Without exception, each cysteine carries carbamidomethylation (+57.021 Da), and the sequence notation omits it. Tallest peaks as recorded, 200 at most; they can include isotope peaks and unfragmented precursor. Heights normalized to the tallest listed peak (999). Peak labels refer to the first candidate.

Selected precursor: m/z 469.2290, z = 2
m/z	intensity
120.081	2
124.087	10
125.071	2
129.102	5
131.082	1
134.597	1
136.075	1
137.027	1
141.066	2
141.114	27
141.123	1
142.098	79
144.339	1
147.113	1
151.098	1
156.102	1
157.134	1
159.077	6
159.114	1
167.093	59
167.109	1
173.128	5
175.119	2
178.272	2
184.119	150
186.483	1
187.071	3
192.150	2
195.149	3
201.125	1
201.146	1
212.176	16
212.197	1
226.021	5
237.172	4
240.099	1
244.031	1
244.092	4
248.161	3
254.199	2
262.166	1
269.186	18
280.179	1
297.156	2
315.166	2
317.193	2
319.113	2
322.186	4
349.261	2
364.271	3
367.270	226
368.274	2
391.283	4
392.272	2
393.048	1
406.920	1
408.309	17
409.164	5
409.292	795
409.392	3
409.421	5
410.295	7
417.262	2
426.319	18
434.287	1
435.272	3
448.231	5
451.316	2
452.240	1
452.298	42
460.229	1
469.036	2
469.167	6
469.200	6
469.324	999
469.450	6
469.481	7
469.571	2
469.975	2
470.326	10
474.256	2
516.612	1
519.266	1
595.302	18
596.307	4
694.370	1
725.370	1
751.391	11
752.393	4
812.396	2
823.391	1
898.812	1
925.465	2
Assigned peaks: y1 +R at 175.12, y3 +AA at 317.19, y4 +M at 448.23, y5 +F at 595.30, y6 +V at 694.37, y7 +G at 751.39, b2 +GE at 187.07, b3 +G at 244.09, a2 at 159.08, parent-H2O^2 at 460.23, imm. F at 120.08, y5 13C at 596.31, y7 13C at 752.39
Best hit: GEGVFMAAR (prob. 90%)
PTMs: none
Chemical formula: C40H64N12O12S
Theoretical neutral mass: 936.4487 Da
Mass error: -5.6 ppm
Share of listed intensity explained: 2%
Cleavages seen: 6 of 8
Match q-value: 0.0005
Protein: Dynein light chain Tctex-type protein 2B (Dynlt2b, Q9CQ66)
Position in protein: 104-112
Taxon: Mus musculus
Residues the ladder does not order: G1-E2

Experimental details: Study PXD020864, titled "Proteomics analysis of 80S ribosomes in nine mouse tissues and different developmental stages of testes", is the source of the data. The origin of the sample is Mus musculus. The study profiles the protein composition of 80S monosomes purified from nine adult mouse tissues to look for tissue-specific ribosome heterogeneity. It also profiles testes at 1, 2, 3 and 4 weeks after birth to follow ribosome composition during testis development. 80S monosomes isolated; proteins extracted in urea buffer, trypsin digested, desalted on tC18 Sep-Pak; nanoLC (Easy-nLC 1200, PepMap C18 trap and 25 cm analytical column) coupled to Orbitrap Fusion Lumos. Sample conditions: material: testis; time: adult; extract: 80S ribosome (monosome) proteins. Digest: trypsin. How were the spectra acquired? On Orbitrap Fusion Lumos, using HCD.